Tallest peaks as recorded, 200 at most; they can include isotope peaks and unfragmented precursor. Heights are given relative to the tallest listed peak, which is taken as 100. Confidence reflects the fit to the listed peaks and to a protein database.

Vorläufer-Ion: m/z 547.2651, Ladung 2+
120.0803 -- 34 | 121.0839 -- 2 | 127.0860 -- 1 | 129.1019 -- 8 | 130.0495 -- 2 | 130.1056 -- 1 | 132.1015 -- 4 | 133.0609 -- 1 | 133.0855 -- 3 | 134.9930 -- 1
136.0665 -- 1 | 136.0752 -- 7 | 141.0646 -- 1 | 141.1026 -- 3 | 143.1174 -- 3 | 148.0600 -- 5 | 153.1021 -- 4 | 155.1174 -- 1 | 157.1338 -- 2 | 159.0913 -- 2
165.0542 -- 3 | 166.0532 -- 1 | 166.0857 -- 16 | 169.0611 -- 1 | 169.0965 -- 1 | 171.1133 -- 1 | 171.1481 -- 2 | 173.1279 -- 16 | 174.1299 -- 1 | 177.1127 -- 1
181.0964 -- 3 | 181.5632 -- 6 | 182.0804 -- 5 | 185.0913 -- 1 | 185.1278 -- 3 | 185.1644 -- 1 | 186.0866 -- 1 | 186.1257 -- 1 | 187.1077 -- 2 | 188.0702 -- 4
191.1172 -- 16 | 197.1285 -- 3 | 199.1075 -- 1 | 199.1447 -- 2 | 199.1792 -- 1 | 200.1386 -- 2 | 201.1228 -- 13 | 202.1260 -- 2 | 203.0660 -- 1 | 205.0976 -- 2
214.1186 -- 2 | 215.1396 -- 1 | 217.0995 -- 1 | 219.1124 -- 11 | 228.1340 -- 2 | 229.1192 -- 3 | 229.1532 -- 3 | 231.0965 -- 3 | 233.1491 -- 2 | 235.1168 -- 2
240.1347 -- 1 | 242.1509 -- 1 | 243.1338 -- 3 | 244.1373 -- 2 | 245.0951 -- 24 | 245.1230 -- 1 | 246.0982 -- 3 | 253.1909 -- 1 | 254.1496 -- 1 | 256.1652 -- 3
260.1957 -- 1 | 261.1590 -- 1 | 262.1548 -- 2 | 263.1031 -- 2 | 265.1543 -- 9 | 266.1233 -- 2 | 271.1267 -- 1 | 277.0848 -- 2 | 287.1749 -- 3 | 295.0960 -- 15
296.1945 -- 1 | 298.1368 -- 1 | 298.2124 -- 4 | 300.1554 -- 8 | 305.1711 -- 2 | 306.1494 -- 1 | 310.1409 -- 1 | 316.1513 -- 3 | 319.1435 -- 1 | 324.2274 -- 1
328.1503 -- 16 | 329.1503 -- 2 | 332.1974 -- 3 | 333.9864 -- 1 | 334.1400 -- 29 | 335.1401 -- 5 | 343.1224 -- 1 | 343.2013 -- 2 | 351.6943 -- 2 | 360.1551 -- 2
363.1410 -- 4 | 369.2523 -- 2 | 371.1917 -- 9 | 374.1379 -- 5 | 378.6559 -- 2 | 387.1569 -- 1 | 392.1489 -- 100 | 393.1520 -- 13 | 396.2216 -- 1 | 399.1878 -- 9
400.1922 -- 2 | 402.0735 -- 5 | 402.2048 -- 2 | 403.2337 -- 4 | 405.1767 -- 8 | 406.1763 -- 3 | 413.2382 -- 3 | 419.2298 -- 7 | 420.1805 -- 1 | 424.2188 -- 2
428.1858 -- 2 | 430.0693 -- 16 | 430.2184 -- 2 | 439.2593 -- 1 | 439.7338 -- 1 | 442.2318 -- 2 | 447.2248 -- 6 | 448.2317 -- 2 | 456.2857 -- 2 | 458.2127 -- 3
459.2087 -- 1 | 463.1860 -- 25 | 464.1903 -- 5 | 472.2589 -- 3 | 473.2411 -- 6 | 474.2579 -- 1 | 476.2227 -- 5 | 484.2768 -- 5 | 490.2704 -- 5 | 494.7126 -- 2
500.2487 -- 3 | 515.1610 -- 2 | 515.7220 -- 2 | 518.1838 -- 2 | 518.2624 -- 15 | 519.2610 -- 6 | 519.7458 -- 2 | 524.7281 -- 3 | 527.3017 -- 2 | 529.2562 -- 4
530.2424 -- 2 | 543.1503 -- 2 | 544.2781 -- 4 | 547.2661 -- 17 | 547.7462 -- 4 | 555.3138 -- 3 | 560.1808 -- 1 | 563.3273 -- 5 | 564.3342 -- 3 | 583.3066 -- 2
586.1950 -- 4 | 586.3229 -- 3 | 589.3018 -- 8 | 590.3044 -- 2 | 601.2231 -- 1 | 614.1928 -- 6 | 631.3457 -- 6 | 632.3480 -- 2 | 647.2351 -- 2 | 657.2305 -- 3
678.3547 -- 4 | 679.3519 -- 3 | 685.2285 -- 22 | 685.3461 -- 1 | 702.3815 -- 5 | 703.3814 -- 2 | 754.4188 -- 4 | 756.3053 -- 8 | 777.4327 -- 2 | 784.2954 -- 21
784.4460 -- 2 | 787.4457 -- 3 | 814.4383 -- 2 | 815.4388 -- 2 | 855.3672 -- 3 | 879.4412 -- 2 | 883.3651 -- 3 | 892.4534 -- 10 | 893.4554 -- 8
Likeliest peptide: FADIALAPM(+15.99)E
Probability correct: 0.99
Runners-up: none
Molecular formula: C49H76N10O16S
Theoretical neutral mass: 1092.5161 Da
Precursor error: -0.5 ppm
Protein match: Solute carrier family 25 member 3 (SLC25A3, Q00325)
Location: 175-184
Organism: Homo sapiens
Observed mass: 1092.516 Da
Peptide ends: one end was not made by the enzyme
Ion assignments: y1 +E 148.0600; y2 +M(+15.99) 295.0960; y3 +P 392.1489; y4 +A 463.1860; b2 +FA 219.1124; b3 +D 334.1400; b4 +I 447.2248; b5 +A 518.2624; b6 +L 631.3457; b7 +A 702.3815; y1-H2O 130.0495; y2-CH4SO 231.0965; y2-H2O 277.0848; y3-CH4SO 328.1503; y3-H2O 374.1379; y4-CH4SO 399.1878; y6-CH4SO 583.3066; b5-H2O 500.2487; a2 191.1172; a4 419.2298; precursor 2+ 547.2661; ALA internal 256.1652; IAL internal 298.2124; ADI internal 300.1554; IALA internal 369.2523; ADIA internal 371.1917; DIAL internal 413.2382; immonium F 120.0803; immonium F iso1 121.0839; y3-CH4SO iso1 329.1503; b3 iso1 335.1401; y3 iso1 393.1520; y4-CH4SO iso1 400.1922; b4 iso1 448.2317; y4 iso1 464.1903; b5 iso1 519.2610; b6 iso1 632.3480; b7 iso1 703.3814

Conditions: Source organism: Homo sapiens. Proteolytic enzyme: chymotrypsin. Spectra from Orbitrap Eclipse, fragmentation method HCD.